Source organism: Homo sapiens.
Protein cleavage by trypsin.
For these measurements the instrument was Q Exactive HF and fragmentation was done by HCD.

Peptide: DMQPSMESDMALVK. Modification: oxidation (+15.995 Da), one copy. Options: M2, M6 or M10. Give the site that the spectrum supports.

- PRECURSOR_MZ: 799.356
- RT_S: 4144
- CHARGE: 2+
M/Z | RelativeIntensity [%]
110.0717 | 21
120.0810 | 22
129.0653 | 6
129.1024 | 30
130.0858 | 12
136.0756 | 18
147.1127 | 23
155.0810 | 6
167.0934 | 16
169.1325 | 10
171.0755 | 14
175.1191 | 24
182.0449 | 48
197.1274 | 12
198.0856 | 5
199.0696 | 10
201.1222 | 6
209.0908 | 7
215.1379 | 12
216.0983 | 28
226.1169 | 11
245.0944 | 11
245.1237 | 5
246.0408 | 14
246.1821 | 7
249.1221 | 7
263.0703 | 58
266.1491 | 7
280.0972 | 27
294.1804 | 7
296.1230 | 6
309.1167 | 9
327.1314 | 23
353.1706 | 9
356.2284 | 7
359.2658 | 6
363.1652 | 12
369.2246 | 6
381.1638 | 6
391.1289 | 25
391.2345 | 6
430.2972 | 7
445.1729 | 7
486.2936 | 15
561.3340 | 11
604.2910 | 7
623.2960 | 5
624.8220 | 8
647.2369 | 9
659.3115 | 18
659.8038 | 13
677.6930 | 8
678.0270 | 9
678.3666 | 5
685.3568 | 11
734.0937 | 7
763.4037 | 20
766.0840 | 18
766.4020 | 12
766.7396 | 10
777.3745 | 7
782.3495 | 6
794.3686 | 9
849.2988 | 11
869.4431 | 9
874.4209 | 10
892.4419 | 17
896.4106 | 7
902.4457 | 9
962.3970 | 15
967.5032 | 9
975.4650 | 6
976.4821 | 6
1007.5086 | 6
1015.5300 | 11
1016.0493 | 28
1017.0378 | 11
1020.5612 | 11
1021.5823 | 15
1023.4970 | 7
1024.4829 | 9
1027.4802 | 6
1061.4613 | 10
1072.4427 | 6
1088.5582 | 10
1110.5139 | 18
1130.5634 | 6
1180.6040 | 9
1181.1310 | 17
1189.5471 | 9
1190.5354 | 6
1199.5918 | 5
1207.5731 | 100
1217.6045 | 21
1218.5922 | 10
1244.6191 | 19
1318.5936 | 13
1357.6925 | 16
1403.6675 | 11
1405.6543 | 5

M2 bears the modification, and the peptide is DM(ox)QPSMESDMALVK. b_2 at 263.0703, b_3 at 391.1289 and y_11 at 1207.5731 can be matched with the modification on M2, but not with it on M6. Fits M2, not M10: b_2 at 263.0703, b_3 at 391.1289 and y_11 at 1207.5731.

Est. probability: 99%
Ions assigned: 1207.5731 y_11, 263.0703 b_2, 129.1024 y_1-H2O, 391.1289 b_3, 147.1127 y_1, 327.1314 b_3-CH4SO, 763.4037 y_7, 1110.5139 y_10, 659.3115 y_12-H2O^2+, 892.4419 y_8, 1318.5936 y_12-NH3, 659.8038 y_12-NH3^2+, 130.0858 y_1-NH3, 199.0696 b_2-CH4SO, 647.2369 PSMESD internal, 1189.5471 y_11-H2O, 604.2910 y_11^2+, 1023.4970 y_9, 246.1821 y_2, 430.2972 y_4, 445.1729 PSME internal, 359.2658 y_3, 1190.5354 y_11-NH3